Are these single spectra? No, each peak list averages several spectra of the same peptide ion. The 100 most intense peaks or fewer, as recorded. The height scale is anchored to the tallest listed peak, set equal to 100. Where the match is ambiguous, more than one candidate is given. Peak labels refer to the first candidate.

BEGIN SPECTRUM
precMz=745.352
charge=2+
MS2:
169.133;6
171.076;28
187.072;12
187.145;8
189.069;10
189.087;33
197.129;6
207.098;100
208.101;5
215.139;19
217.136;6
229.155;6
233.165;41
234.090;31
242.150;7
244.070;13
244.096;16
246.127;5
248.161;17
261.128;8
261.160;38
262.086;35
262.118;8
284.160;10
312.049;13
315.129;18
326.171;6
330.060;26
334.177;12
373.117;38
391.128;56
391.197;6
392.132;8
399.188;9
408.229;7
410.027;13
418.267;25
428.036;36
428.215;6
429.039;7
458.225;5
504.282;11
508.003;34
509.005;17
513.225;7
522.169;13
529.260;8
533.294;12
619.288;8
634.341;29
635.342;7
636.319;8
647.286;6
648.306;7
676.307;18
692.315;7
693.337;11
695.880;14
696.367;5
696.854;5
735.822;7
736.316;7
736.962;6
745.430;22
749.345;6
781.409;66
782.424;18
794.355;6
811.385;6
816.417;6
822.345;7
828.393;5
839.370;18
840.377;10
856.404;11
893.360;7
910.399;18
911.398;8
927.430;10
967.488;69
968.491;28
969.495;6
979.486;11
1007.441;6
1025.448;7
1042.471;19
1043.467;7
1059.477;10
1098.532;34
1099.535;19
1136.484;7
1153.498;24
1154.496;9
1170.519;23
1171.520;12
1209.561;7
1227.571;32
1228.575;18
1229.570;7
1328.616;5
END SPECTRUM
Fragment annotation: 207.098 [y2 +TS], 261.160 [b2 +FL], 408.229 [b3 +F], 636.319 [b5 +NN], 693.337 [b6 +G], 856.404 [b7 +Y], 927.430 [b8 +A], 1042.471 [b9 +D], 1170.519 [b10 +Q], 189.087 [y2-H2O], 619.288 [b5-NH3], 676.307 [b6-NH3], 839.370 [b7-NH3], 910.399 [b8-NH3], 1025.448 [b9-NH3], 1153.498 [b10-NH3], 233.165 [a2], 828.393 [a7], 315.129 [ADQ internal], 428.215 [ADQI internal], 458.225 [DQIT internal], 208.101 [y2 M+1], 840.377 [b7-NH3 M+1], 911.398 [b8-NH3 M+1], 1043.467 [b9 M+1], 1154.496 [b10-NH3 M+1], 1171.520 [b10 M+1]
Peptide: FLFNNGYADQITS
Confidence in the match: 99%
Monoisotopic mass: 1488.6885 Da | Matched intensity: 30% | From protein: Bifunctional aldehyde-alcohol dehydrogenase AdhE (adhE, P0A9Q7) | Organism: Escherichia coli | Order not shown by the fragments: F1-L2, T12-S13

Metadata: The specimen is from Escherichia coli. Dissociation method: HCD.